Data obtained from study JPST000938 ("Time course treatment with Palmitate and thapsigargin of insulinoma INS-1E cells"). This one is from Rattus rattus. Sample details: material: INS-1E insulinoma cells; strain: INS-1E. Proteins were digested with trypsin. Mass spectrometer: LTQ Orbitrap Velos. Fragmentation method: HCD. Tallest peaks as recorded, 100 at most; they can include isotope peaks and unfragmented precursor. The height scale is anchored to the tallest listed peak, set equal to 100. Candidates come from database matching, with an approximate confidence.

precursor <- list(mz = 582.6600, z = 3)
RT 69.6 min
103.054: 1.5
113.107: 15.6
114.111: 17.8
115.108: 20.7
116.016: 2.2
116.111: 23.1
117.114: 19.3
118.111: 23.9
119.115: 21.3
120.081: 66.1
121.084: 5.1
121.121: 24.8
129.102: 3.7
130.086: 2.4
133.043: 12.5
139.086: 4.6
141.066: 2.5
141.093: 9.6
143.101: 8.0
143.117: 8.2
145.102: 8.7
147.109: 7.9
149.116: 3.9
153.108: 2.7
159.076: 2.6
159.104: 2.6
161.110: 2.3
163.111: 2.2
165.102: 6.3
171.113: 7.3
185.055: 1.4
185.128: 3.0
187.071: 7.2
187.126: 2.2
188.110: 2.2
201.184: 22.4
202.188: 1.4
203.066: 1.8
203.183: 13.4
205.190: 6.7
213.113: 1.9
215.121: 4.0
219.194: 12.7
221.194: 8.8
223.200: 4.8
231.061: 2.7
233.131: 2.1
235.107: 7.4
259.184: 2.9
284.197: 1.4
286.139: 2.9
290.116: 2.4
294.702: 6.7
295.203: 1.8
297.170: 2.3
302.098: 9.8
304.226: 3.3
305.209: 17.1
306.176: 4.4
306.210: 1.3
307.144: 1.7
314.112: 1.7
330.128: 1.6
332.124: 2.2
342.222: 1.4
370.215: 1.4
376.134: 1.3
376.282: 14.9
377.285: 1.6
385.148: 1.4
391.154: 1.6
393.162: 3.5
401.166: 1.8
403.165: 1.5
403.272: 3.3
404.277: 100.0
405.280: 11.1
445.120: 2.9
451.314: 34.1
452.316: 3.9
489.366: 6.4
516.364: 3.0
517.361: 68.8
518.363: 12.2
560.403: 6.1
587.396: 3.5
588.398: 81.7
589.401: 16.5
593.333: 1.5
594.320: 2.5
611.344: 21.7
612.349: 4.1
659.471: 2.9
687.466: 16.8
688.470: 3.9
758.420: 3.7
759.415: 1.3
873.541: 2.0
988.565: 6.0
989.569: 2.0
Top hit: [iTRAQ8plex]-VIAVADDFC[Carbamidomethyl]K[iTRAQ8plex]
Confidence: 0.99
Mods: an iTRAQ 8-plex tag on the N-terminus, carbamidomethylation on C9 and an iTRAQ 8-plex tag on K10 | Molecular formula: C64[13C]14H128N18[15N]2O22S | Calculated monoisotopic mass: 1744.9643 Da | Error: -3.5 ppm | Explained intensity: 70% | Cleavages seen: 7 of 9 | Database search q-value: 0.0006 | Source protein: Echinoderm microtubule-associated protein-like 4 (Eml4, A0A0G2K2Z0) | Location: 814-823 | Precursor neutral mass: 1744.958 Da | Stretches of unproven order: A5-D7
Ion assignments: 451.314 y_1, 611.344 y_2, 306.176 y_2^2, 758.420 y_3, 404.277 b_1, 517.361 b_2, 588.398 b_3, 687.466 b_4, 988.565 b_7, 593.333 y_2-H2O, 594.320 y_2-NH3, 376.282 a_1, 489.366 a_2, 560.403 a_3, 659.471 a_4, 143.117 internal AV-CO, 159.076 internal AD-CO, 171.113 internal AV, 185.128 internal IA, 187.071 internal AD, 203.066 internal DD-CO, 231.061 internal DD, 284.197 internal IAV, 286.139 internal VAD, 302.098 internal ADD, 401.166 internal VADD, 133.043 imm. C(cam), 305.209 cleaved tag, 113.107 reporter ion, 114.111 reporter ion, 115.108 reporter ion, 116.111 reporter ion, 117.114 reporter ion, 118.111 reporter ion, 119.115 reporter ion, 121.121 reporter ion, 306.210 cleaved tag iso1, 377.285 a_1 iso1, 405.280 b_1 iso1, 452.316 y_1 iso1, 518.363 b_2 iso1, 589.401 b_3 iso1, 612.349 y_2 iso1, 688.470 b_4 iso1, 759.415 y_3 iso1, 989.569 b_7 iso1